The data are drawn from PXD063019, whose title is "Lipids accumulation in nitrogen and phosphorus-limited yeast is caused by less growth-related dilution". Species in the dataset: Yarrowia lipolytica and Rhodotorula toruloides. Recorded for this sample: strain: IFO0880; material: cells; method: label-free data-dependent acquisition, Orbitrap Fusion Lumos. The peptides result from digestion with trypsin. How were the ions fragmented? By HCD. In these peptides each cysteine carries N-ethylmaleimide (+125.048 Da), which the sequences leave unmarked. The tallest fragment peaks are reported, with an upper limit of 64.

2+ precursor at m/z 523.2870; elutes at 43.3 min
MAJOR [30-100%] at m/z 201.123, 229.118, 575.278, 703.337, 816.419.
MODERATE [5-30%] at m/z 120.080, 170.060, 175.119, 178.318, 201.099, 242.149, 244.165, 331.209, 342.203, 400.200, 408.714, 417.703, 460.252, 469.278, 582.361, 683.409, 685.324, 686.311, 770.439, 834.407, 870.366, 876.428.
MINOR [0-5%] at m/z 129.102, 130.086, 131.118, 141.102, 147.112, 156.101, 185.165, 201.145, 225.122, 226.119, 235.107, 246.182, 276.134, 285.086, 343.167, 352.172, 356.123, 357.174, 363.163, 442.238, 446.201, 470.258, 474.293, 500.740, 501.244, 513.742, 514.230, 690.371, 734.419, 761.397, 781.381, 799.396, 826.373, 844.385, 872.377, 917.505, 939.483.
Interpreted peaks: 120.080 -> immonium F | 129.102 -> y1-H2O | 130.086 -> y1-NH3 | 147.112 -> y1 | 244.165 -> y2 | 276.134 -> b3 | 342.203 -> y6^2 | 363.163 -> b4 | 446.201 -> b5-H2O | 469.278 -> y4 | 582.361 -> y5 | 683.409 -> y6 | 770.439 -> y7 | 917.505 -> y8
Proposed sequence: AGFSTLPQPK, probability 0.99
Mods: none; Monoisotopic mass: 1044.5604 Da; Share of listed intensity explained: 17%; Cleavages seen: 7 of 9; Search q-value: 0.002